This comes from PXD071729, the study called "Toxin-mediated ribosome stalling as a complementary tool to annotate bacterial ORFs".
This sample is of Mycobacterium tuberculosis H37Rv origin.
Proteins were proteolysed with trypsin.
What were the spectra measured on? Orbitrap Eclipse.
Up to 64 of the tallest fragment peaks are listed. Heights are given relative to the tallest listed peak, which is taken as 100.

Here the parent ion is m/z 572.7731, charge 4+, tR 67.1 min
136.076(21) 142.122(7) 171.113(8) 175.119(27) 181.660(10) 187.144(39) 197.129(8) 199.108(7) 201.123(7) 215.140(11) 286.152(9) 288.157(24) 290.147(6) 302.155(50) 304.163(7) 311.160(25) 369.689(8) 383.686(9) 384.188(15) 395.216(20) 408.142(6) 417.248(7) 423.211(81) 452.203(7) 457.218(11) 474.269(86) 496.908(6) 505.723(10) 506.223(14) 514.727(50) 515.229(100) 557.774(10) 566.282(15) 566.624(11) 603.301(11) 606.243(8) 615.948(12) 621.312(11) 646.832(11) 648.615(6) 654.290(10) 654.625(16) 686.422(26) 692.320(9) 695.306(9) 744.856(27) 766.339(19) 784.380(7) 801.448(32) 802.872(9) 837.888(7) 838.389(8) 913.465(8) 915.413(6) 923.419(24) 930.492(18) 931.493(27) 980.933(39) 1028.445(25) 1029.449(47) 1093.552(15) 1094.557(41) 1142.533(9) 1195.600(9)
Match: ITLDGNADFRQPGHAEFEDR (99%)
Modified residues: none; Theoretical neutral mass: 2287.0618 Da; Intensity explained: 22%; Organism: Mycobacterium tuberculosis; Stretches of unproven order: I1-T2, G5-N6, A7-D8, F9-G13, E16-E18
Labelled peaks: {"175.12": "y1", "290.15": "y2", "695.31": "y5", "766.34": "y6", "452.20": "y7^2+", "744.86": "y12^2+", "496.91": "y12^3+", "837.89": "y14^2+", "923.42": "y16^2+", "615.95": "y16^3+", "980.93": "y17^2+", "654.29": "y17^3+", "215.14": "b2", "197.13": "b2-H2O", "187.14": "a2", "654.63": "y17^3+ 13C", "838.39": "y14^2+ 13C"}
Probable co-eluting peptide: REHPTYEDIVGLER (3+), giving b2 286.15, y2 304.16, y3 417.25, b3 423.21, y4 474.27, b5 621.31, y6 686.42, b6 784.38, y7 801.45, y8 930.49, b8 1028.45, y9 1093.55